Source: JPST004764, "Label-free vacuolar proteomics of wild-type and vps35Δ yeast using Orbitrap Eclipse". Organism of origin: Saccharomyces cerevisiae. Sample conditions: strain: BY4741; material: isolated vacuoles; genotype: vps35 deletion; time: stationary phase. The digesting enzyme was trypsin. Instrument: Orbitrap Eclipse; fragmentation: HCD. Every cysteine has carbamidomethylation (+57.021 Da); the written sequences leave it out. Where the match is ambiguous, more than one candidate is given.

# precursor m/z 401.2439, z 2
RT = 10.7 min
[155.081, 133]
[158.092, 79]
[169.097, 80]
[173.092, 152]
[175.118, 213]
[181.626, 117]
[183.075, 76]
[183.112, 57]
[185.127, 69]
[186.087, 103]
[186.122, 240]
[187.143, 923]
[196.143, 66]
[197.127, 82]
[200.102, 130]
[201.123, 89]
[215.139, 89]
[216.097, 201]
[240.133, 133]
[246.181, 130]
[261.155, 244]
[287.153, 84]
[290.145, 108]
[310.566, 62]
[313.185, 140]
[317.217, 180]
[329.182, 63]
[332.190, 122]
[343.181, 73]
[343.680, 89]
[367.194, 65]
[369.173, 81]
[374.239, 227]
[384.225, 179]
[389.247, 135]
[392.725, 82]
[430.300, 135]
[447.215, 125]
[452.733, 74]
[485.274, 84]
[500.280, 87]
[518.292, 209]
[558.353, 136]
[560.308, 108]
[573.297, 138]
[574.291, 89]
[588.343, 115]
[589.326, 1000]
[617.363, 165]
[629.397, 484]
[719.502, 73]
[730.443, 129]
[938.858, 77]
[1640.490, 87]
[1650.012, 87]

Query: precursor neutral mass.
800.473 Da, calculated as (m/z − 1.00728) × 2.

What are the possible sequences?
ATAQIAVK
How sure: 99%

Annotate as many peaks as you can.
b2-H2O 155.08
b2 173.09
y2 246.18
y3 317.22
y4 430.30
b5 485.27
y5 558.35
y6 629.40
y7 730.44

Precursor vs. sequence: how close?
m/z (calc) = 401.2451; error = -2.9 ppm.

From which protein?
Heat shock protein STI1 (STI1, P15705), residues 471 to 478.